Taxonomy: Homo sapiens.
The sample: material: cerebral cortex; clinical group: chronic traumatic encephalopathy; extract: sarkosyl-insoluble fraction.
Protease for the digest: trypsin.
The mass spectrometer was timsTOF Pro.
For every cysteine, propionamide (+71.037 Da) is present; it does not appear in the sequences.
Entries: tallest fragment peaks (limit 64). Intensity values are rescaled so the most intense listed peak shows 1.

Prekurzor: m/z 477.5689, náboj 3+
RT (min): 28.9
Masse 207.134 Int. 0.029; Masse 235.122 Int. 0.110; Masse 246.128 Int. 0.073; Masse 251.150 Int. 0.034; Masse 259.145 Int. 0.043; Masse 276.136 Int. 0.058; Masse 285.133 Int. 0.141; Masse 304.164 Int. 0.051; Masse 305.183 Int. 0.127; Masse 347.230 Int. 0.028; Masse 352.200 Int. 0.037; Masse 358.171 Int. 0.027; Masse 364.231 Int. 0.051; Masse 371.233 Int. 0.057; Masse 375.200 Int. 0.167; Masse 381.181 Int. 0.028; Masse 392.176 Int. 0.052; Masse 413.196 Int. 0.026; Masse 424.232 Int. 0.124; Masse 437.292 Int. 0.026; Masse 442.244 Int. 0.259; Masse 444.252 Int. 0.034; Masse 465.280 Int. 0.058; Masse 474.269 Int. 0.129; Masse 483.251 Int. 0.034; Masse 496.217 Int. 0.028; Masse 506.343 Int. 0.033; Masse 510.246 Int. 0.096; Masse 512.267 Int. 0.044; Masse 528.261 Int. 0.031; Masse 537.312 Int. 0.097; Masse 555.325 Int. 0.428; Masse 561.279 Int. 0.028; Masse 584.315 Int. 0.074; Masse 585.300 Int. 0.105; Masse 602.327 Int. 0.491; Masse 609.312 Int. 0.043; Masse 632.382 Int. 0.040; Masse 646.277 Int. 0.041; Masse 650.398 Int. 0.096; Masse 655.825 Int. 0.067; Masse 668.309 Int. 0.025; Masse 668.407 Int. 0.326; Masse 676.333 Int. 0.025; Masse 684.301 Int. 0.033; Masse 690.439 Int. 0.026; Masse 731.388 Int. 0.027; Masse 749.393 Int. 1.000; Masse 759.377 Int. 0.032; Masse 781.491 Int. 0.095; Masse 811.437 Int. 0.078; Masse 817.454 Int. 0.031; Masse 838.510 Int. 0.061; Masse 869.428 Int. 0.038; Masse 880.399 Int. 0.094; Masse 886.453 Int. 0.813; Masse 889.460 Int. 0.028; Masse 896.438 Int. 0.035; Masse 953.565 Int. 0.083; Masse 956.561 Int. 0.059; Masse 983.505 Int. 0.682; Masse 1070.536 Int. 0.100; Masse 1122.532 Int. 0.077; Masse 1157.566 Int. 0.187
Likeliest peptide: CVSSPHFQVAER
Probability: 0.99
Modifications: only the fixed ones | Monoisotopic mass: 1429.6772 Da | Matched intensity: 58% | Neutral mass: 1429.685 Da | Residues the ladder does not order: C1-V2, E11-R12
Labelled peaks:
Masse 207.134 Int. 0.029 "unassigned"; Masse 235.122 Int. 0.110 "unassigned"; Masse 246.128 Int. 0.073 "a2"; Masse 251.150 Int. 0.034 "unassigned"; Masse 259.145 Int. 0.043 "unassigned"; Masse 276.136 Int. 0.058 "internal FQ"; Masse 285.133 Int. 0.141 "internal HF"; Masse 304.164 Int. 0.051 "y2"; Masse 305.183 Int. 0.127 "unassigned"; Masse 347.230 Int. 0.028 "unassigned"; Masse 352.200 Int. 0.037 "unassigned"; Masse 358.171 Int. 0.027 "y3-NH3"; Masse 364.231 Int. 0.051 "unassigned"; Masse 371.233 Int. 0.057 "unassigned"; Masse 375.200 Int. 0.167 "y3"; Masse 381.181 Int. 0.028 "unassigned"; Masse 392.176 Int. 0.052 "unassigned"; Masse 413.196 Int. 0.026 "internal HFQ"; Masse 424.232 Int. 0.124 "unassigned"; Masse 437.292 Int. 0.026 "unassigned"; Masse 442.244 Int. 0.259 "unassigned"; Masse 444.252 Int. 0.034 "unassigned"; Masse 465.280 Int. 0.058 "unassigned"; Masse 474.269 Int. 0.129 "y4"; Masse 483.251 Int. 0.034 "y8-H2O^2+"; Masse 496.217 Int. 0.028 "unassigned"; Masse 506.343 Int. 0.033 "unassigned"; Masse 510.246 Int. 0.096 "internal PHFQ"; Masse 512.267 Int. 0.044 "unassigned"; Masse 528.261 Int. 0.031 "unassigned"; Masse 537.312 Int. 0.097 "unassigned"; Masse 555.325 Int. 0.428 "unassigned"; Masse 561.279 Int. 0.028 "unassigned"; Masse 584.315 Int. 0.074 "y5-H2O"; Masse 585.300 Int. 0.105 "y5-NH3"; Masse 602.327 Int. 0.491 "y5"; Masse 609.312 Int. 0.043 "internal PHFQV"; Masse 632.382 Int. 0.040 "unassigned"; Masse 646.277 Int. 0.041 "unassigned"; Masse 650.398 Int. 0.096 "unassigned"; Masse 655.825 Int. 0.067 "unassigned"; Masse 668.309 Int. 0.025 "unassigned"; Masse 668.407 Int. 0.326 "unassigned"; Masse 676.333 Int. 0.025 "unassigned"; Masse 684.301 Int. 0.033 "unassigned"; Masse 690.439 Int. 0.026 "unassigned"; Masse 731.388 Int. 0.027 "y6-H2O"; Masse 749.393 Int. 1.000 "y6"; Masse 759.377 Int. 0.032 "unassigned"; Masse 781.491 Int. 0.095 "unassigned"; Masse 811.437 Int. 0.078 "unassigned"; Masse 817.454 Int. 0.031 "unassigned"; Masse 838.510 Int. 0.061 "unassigned"; Masse 869.428 Int. 0.038 "y7-NH3"; Masse 880.399 Int. 0.094 "unassigned"; Masse 886.453 Int. 0.813 "y7"; Masse 889.460 Int. 0.028 "unassigned"; Masse 896.438 Int. 0.035 "unassigned"; Masse 953.565 Int. 0.083 "unassigned"; Masse 956.561 Int. 0.059 "unassigned"; Masse 983.505 Int. 0.682 "y8"; Masse 1070.536 Int. 0.100 "y9"; Masse 1122.532 Int. 0.077 "unassigned"; Masse 1157.566 Int. 0.187 "y10"